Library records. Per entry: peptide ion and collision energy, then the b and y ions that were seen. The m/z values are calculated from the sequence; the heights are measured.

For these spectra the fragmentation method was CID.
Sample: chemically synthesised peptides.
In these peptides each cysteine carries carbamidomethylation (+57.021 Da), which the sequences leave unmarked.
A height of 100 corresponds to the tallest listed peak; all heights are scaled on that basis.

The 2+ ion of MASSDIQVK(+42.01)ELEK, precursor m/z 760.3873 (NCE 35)
276.155=6 y2
290.117=8 b3
377.149=1 b4
389.239=11 y3
458.261=1 y7++
492.176=14 b5
501.750=1 b9++
514.803=3 y8++
518.282=44 y4
572.316=2 y9++
605.260=19 b6
615.832=2 y10++
659.348=33 y11++
688.388=90 y5
694.867=9 y12++
733.319=20 b7
787.456=60 y6
832.387=32 b8
915.515=100 y7
1002.492=26 b9
1028.599=42 y8
1131.535=12 b10
1143.626=25 y9
1230.658=22 y10
1244.619=14 b11
1317.690=30 y11
1373.662=18 b12
1388.727=4 y12

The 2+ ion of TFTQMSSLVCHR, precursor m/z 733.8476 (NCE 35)
249.123=4 b2
312.178=9 y2
350.171=4 b3
429.716=4 y7++
472.209=74 y3
478.230=4 b4
495.236=6 y8++
559.266=9 y9++
571.277=47 y4
609.270=11 b5
609.790=83 y10++
646.792=6 b11++
683.324=11 y11++
684.361=34 y5
696.302=4 b6
771.393=38 y6
783.334=2 b7
858.425=100 y7
896.418=6 b8
989.466=64 y8
995.487=6 b9
1117.524=19 y9
1218.572=15 y10
1292.576=9 b11

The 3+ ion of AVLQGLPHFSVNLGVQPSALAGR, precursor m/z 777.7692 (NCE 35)
284.197=3 b3
303.178=3 y3
336.195=5 y7++
400.225=4 y8++
408.740=10 b8++
412.255=2 b4
416.262=4 y4
469.277=2 b5
478.270=2 y10++
487.299=2 y5
534.812=5 y11++
574.331=61 y6
575.324=16 b11++
582.361=6 b6
591.833=3 y12++
632.346=13 b12++
641.367=3 y13++
671.383=100 y7
679.414=3 b7
684.883=7 y14++
688.888=42 b13++
717.399=28 b14++
758.418=11 y15++
766.933=58 b15++
799.442=45 y8
816.473=5 b8
826.947=3 y16++
830.962=95 b16++
875.473=19 y17++
879.489=5 b17++
898.510=11 y9
932.015=5 y18++
955.532=27 y10
958.523=6 b19++
960.526=15 y19++
963.541=2 b9
1015.065=7 b20++
1024.555=6 y20++
1050.573=17 b10
1068.616=3 y11
1079.094=2 b22++
1081.097=5 y21++
1130.632=3 y22++
1149.641=14 b11
1182.659=2 y12
1263.684=3 b12
1281.727=1 y13
1376.769=4 b13
1433.790=4 b14
1532.858=2 b15
1660.917=2 b16

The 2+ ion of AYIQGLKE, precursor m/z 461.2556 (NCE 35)
148.060=27 y1
235.108=60 b2
276.155=39 y2
344.205=31 y6++
348.192=33 b3
387.729=19 b7++
389.239=5 y3
425.737=15 y7++
446.261=64 y4
476.250=16 b4
533.272=5 b5
574.320=54 y5
646.356=70 b6
687.404=100 y6
774.451=55 b7
850.467=2 y7

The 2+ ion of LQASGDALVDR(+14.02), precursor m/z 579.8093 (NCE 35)
189.135=2 y1
242.150=30 b2
304.162=5 y2
313.187=13 b3
400.219=3 b4
403.230=9 y3
457.241=1 b5
459.238=2 y9++
516.314=7 y4
523.267=6 y10++
572.267=5 b6
587.351=7 y5
643.305=2 b7
702.378=4 y6
756.389=4 b8
759.400=15 y7
846.432=33 y8
855.457=4 b9
917.469=100 y9
970.484=2 b10